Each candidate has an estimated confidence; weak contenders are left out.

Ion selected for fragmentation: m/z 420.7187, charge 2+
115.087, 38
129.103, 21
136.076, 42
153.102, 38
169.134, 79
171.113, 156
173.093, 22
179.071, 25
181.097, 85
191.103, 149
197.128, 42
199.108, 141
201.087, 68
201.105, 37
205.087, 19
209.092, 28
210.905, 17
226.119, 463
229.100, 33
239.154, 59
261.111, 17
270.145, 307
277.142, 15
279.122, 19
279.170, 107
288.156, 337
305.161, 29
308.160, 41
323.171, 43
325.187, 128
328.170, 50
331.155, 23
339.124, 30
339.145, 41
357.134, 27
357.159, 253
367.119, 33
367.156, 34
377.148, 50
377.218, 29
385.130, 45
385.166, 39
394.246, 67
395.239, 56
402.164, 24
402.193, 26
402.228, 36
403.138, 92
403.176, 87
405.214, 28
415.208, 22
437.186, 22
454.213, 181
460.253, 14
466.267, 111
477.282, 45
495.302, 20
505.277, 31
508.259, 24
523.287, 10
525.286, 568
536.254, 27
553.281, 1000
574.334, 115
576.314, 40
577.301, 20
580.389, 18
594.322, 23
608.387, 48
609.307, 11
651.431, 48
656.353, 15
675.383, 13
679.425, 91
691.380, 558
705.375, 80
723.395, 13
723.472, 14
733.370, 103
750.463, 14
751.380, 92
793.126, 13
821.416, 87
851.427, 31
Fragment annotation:
  553.281 b5
  525.286 a5
  691.380 y7-H2O
  226.119 int PQ
  288.156 y3
  270.145 y3-H2O
  357.159 b3
  454.213 b4
  171.113 int PT-CO
  191.103 y2
  199.108 int PT
  325.187 int QPV
  466.267 y5-H2O
  733.370 b7-H2O
  751.380 b7
  181.097 int PT-H2O
  169.134 int PV-CO
  323.171 int PQP
  197.128 int PV
  339.145 b3-H2O
  201.105 a2
  229.100 b2
  536.254 b5-NH3
  594.322 y6-H2O
  437.186 b4-NH3
  173.093 y2-H2O
Ranked matches:
- MPQPVPTA [99%]
Calculated monoisotopic mass: 839.4211 Da
Error: +2.0 ppm
Bond coverage: 6 of 7
From protein: Small ribosomal subunit protein uS3 (RPS3, P23396)
Species: Homo sapiens
Precursor neutral mass: 839.423 Da
Stretches of unproven order: M1-P2

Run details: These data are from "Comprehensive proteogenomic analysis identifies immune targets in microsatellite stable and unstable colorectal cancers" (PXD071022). Organism of origin: Homo sapiens. Recorded for this sample: material: primary tumor tissue (large intestine); clinical group: mucinous adenocarcinoma; extract: HLA class I peptides (W6/32 immunoprecipitation). The samples were not digested with a protease. Spectra were acquired on Orbitrap Ascend.